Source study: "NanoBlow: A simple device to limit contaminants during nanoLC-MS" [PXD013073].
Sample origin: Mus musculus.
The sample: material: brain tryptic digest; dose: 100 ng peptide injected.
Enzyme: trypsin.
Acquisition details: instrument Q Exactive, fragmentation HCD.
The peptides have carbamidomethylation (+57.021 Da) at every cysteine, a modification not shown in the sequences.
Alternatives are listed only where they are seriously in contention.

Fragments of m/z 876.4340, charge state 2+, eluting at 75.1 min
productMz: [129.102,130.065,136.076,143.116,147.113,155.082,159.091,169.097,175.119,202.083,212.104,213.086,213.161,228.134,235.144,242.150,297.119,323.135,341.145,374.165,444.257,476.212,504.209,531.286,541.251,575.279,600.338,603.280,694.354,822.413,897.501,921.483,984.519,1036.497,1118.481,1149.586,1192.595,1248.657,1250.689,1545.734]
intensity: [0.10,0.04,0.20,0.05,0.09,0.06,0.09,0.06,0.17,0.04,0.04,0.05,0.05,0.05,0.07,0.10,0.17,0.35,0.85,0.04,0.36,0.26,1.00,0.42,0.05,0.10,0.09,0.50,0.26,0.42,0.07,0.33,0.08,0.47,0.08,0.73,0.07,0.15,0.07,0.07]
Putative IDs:
#1 (pyro)-QTQYVLDVQYSPTAR 0.99
Elemental formula: C78H118N20O26 | Monoisotopic mass: 1750.8526 Da | Precursor error: +0.5 ppm | Explained intensity: 81% | Bonds covered: 11 of 14 | From protein: Cell adhesion molecule 4 (Cadm4, Q8R464) | Residues: 213-227 | Taxon: Mus musculus | Measured neutral mass: 1750.853 Da
Fragment ions:
* 175.119 = y1
* 444.257 = y4
* 531.286 = y5
* 694.354 = y6
* 822.413 = y7
* 921.483 = y8
* 1036.497 = y9
* 1149.586 = y10
* 1248.657 = y11
* 213.086 = b2
* 341.145 = b3
* 504.209 = b4
* 603.280 = b5
* 323.135 = b3-18
* 476.212 = a4
* 575.279 = a5
* 213.161 = int VL
* 228.134 = int VQ
* 136.076 = imm. Y